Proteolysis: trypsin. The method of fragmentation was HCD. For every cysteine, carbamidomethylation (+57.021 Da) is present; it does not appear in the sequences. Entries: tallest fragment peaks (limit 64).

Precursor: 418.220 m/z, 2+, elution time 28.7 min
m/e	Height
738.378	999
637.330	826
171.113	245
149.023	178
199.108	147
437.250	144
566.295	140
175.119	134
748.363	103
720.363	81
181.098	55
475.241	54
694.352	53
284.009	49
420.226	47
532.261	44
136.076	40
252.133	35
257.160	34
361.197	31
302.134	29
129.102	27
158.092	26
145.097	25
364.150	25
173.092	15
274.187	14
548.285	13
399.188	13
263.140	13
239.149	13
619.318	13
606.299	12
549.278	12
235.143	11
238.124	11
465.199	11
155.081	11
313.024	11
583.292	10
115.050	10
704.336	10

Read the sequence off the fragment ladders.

With a charge of 2+, the precursor at m/z 418.220 amounts to 834.425 Da as a neutral molecule.

y ladder, starting at 19.018 for water plus a proton, read from the C-terminus:
y1 175.119: +156.101 = R
y2 274.187: +99.068 = V
y3 437.250: +163.063 = Y
y4 566.295: +129.045 = E
y5 637.330: +71.035 = A
y6 738.378: +101.048 = T
Gap between the last y ion and the whole peptide (MH+): 97.05 = P

b ions read from the N-terminal end; the starting point is a proton (1.007):
b2 199.108: +198.101 = tentatively P + T, order unknown
b4 399.188: +200.080 = tentatively A + E, order unknown
Step from the last b ion to MH+ less water: 418.23 = an unread stretch

PTAEYVR is the matched peptide, and its calculated mass is 834.424 Da.

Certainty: 0.99
Interpreted peaks: 136.076 -> immonium Y | 145.097 -> int TA-CO | 155.081 -> int TA-H2O | 158.092 -> y1-NH3 | 171.113 -> a2 | 173.092 -> int TA | 175.119 -> y1 | 181.098 -> b2-H2O | 199.108 -> b2 | 235.143 -> int YV-CO | 252.133 -> b3-H2O | 257.160 -> y2-NH3 | 263.140 -> int YV | 274.187 -> y2 | 302.134 -> int TAE | 364.150 -> int AEY | 399.188 -> b4 | 420.226 -> y3-NH3 | 437.250 -> y3 | 465.199 -> int TAEY | 548.285 -> y4-H2O | 566.295 -> y4 | 619.318 -> y5-H2O | 637.330 -> y5 | 720.363 -> y6-H2O | 738.378 -> y6